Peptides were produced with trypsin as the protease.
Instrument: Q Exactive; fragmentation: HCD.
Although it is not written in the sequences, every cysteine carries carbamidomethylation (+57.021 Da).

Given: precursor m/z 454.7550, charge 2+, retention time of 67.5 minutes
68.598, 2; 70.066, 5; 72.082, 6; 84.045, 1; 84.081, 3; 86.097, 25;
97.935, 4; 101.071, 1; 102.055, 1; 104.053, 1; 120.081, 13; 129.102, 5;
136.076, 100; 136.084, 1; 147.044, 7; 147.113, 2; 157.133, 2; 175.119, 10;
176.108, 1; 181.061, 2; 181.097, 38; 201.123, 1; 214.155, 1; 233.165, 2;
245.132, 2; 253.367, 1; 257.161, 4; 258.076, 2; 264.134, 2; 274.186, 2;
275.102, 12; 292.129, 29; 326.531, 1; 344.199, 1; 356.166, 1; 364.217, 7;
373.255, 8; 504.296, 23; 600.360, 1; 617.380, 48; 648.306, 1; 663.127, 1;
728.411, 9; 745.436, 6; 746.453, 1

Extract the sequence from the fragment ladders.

Precursor neutral mass is 907.495 Da (m/z 454.7550, charge state 2+).

From a start of water plus a proton (19.018), the y ions read from the C-terminal end:
y1 175.119: +156.101 = R
y2 274.186: +99.067 = V
y3 373.255: +99.069 = V
y4 504.296: +131.041 = M
y5 617.380: +113.084 = L/I
y6 745.436: +128.056 = Q
End of the y ladder to MH+: 163.07 = Y

The match is the peptide YQIMVVR. Its calculated mass is 907.495 Da. The ladders do not distinguish L from I.

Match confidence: very high
Fragment matches:
72.082 imm(V)
84.045 imm(Q-17)
86.097 imm(L/I)
101.071 imm(Q)
104.053 imm(M)
136.076 imm(Y)
175.119 y1
245.132 internal IM
257.161 y2-17
264.134 a2
274.186 y2
275.102 b2-17
292.129 b2
344.199 internal IMV
373.255 y3
504.296 y4
617.380 y5
728.411 y6-17
745.436 y6